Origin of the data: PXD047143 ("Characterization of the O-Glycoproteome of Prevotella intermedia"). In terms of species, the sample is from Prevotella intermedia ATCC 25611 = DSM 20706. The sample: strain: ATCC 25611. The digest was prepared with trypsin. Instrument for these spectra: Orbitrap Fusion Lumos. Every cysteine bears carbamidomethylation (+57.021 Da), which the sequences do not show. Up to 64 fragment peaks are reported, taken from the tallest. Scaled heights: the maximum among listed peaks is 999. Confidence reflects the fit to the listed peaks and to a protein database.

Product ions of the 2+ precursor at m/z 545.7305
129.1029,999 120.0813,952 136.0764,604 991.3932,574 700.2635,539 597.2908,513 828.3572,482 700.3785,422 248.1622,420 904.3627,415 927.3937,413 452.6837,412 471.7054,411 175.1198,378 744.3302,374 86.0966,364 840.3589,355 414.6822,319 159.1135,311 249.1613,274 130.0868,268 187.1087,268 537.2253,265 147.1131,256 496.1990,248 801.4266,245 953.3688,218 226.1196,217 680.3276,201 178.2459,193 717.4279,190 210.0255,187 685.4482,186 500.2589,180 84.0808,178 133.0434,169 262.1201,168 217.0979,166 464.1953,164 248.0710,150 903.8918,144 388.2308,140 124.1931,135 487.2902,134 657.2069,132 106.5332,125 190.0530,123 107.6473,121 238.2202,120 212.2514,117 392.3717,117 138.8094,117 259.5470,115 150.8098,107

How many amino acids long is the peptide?
9 residues in total.

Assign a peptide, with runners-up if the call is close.
VSCM[+15.9949]GYETK
Reliability: 99%

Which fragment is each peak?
{"129.1029": "y1-H2O", "136.0764": "imm(Y)", "991.3932": "y8", "597.2908": "y5", "248.1622": "y2", "904.3627": "y7", "927.3937": "y8-CH4SO", "452.6837": "y7^2", "744.3302": "y6", "840.3589": "y7-CH4SO", "159.1135": "a2", "130.0868": "y1-NH3", "187.1087": "b2", "537.2253": "precursor-NH3^2", "147.1131": "y1", "496.1990": "y8^2", "680.3276": "y6-CH4SO", "84.0808": "imm(K-NH3)", "133.0434": "imm(C(cam))"}

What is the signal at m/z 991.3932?
m/z 991.3932 is assigned as y8, that is, the last 8 residues (SCMGYETK), charge 1+.

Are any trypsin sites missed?
The peptide contains none.

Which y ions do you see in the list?
y1, y2, y5, y6, y7 and y8.

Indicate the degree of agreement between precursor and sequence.
With a calculated m/z of 545.7308, the error comes to -0.6 ppm.